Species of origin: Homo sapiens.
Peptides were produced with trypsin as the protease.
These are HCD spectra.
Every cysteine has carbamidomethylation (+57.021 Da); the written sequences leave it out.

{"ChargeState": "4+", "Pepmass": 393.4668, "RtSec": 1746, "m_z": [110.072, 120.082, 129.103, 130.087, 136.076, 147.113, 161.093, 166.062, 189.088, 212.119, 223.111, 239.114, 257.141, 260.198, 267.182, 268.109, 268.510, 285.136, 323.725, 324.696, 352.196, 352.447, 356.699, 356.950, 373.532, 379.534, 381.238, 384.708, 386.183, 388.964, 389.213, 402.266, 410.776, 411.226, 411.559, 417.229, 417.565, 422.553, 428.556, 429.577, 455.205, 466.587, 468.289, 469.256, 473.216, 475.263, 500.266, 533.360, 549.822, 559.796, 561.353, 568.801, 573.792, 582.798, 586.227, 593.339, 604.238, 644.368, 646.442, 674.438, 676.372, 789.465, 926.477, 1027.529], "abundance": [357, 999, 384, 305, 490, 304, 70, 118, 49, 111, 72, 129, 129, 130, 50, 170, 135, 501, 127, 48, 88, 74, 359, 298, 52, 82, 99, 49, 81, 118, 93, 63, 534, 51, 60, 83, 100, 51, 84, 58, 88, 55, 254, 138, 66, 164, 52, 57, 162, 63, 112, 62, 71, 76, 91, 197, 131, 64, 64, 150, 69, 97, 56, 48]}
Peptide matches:
* FHTSYDKRYIIK - 0.99
PTMs: none; Monoisotopic mass: 1569.8304 Da; From protein: Phosphatidylinositol 5-phosphate 4-kinase type-2 alpha (PIP4K2A, P48426); Species: Homo sapiens; Residues the ladder does not order: K7-I10
Assigned peaks: [(147.11, "y1 +K"), (260.20, "y2 +I"), (410.78, "y6^2"), (468.29, "y7^2 +D"), (549.82, "y8^2 +Y"), (593.34, "y9^2 +S"), (429.58, "y10^3 +T"), (475.26, "y11^3 +H"), (356.70, "y11^4"), (285.14, "b2 +FH"), (386.18, "b3 +T"), (473.22, "b4 +S"), (129.10, "y1-18"), (130.09, "y1-17"), (402.27, "y6-17^2"), (455.21, "b4-18"), (257.14, "a2"), (388.96, "parent-18^4"), (389.21, "parent-17^4"), (161.09, "int(TS-28)"), (189.09, "int(TS)"), (239.11, "int(HT)"), (561.35, "int(KRYI)"), (110.07, "Imm-H"), (120.08, "Imm-F"), (136.08, "Imm-Y"), (356.95, "y11^4 isotope")]